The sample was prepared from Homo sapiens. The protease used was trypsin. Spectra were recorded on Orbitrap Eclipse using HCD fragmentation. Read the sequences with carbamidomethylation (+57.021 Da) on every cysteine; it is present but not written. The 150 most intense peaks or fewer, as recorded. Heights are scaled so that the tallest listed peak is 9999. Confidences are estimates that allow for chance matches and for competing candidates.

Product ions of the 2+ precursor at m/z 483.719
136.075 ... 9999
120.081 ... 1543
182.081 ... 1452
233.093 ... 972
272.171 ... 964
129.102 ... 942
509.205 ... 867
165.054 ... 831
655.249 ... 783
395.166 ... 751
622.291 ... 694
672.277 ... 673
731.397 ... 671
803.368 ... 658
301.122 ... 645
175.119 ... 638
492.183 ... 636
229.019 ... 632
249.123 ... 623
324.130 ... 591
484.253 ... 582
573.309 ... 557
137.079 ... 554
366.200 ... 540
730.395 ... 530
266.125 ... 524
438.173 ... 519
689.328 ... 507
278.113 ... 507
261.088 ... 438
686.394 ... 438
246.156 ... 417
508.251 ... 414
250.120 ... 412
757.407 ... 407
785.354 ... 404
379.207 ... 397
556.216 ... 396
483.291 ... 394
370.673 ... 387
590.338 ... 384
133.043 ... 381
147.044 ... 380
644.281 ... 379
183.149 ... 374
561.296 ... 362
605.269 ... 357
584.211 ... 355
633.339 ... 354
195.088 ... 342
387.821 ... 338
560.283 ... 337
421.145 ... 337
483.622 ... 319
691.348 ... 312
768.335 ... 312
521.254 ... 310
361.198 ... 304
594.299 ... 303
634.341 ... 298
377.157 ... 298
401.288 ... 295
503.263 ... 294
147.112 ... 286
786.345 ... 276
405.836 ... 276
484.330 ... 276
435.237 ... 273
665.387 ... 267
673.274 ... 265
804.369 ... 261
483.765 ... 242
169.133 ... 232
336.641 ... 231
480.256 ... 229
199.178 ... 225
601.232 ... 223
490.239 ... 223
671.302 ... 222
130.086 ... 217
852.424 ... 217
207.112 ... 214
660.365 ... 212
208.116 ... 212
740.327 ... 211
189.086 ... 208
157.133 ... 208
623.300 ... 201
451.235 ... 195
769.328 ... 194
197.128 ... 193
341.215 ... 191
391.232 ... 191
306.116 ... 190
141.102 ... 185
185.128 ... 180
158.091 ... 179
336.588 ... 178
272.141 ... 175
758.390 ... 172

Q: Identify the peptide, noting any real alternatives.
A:
* YNEGHALY | 0.99

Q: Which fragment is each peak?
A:
136.075 → Imm-Y
137.079 → Imm-Y isotope
157.133 → internal AL-CO
182.081 → y1
185.128 → internal AL
195.088 → internal GH
250.120 → a2
261.088 → b2-NH3
266.125 → internal GHA
278.113 → b2
301.122 → b5 2+
324.130 → internal EGH
336.641 → b6 2+
366.200 → y3
379.207 → internal GHAL
395.166 → internal EGHA
438.173 → internal NEGH
503.263 → y4
560.283 → y5
584.211 → b5-NH3
601.232 → b5
644.281 → a6
655.249 → b6-NH3
671.302 → y6-H2O
672.277 → b6
673.274 → b6 isotope
689.328 → y6
768.335 → b7-NH3
785.354 → b7
786.345 → y7-NH3
803.368 → y7
804.369 → y7 isotope

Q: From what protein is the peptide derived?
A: Ras-specific guanine nucleotide-releasing factor 2 (RASGRF2, O14827), residues 7 to 14.

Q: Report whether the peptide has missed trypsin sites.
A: Missed cleavages: none.

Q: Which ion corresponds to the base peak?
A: That peak, m/z 136.075, is Imm-Y: the immonium ion of tyrosine.

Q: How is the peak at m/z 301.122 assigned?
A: At m/z 301.122: b5 2+, corresponding to the first 5 residues (YNEGH), charge 2+.